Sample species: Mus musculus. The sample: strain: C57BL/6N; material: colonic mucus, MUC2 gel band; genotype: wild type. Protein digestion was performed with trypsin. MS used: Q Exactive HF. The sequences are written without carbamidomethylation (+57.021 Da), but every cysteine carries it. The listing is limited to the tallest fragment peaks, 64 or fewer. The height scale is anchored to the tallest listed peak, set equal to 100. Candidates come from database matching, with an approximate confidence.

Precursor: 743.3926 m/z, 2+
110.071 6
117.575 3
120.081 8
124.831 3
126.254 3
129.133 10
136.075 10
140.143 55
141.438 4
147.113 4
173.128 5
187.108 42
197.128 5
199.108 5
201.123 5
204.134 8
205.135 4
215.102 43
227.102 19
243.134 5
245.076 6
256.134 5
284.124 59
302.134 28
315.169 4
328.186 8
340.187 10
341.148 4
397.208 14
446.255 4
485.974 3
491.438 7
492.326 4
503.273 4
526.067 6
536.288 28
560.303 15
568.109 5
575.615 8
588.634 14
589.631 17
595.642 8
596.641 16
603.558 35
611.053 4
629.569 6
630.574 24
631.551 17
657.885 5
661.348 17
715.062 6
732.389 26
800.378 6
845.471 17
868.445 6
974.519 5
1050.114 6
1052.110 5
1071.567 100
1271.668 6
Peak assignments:
y1 +K 147.11
y2 +G 204.13
y4 +LE 446.26
y6 +GG 560.30
y7 +T 661.35
y8 +A 732.39
y9 +I 845.47
y10 +E 974.52
y11 +P 1071.57
y11²⁺ 536.29
b2 +DV 215.10
b3 +S 302.13
y3-H2O 315.17
b3-H2O 284.12
b4-H2O 397.21
a2 187.11
internal SL-CO 173.13
internal PE-CO 199.11
internal SL 201.12
internal PE 227.10
internal EI 243.13
internal LPE 340.19
Candidates:
* DVSLPEIATGGLEGK	99%
Theoretical neutral mass: 1484.7722 Da | Error: -1.1 ppm | Cleavages seen: 11 of 14 | From protein: AHNAK nucleoprotein (Ahnak, E9Q616) | Taxon: Mus musculus | Precursor neutral mass: 1484.771 Da | Peptide ends: one end was not made by the enzyme | Residues the ladder does not order: D1-V2, L12-E13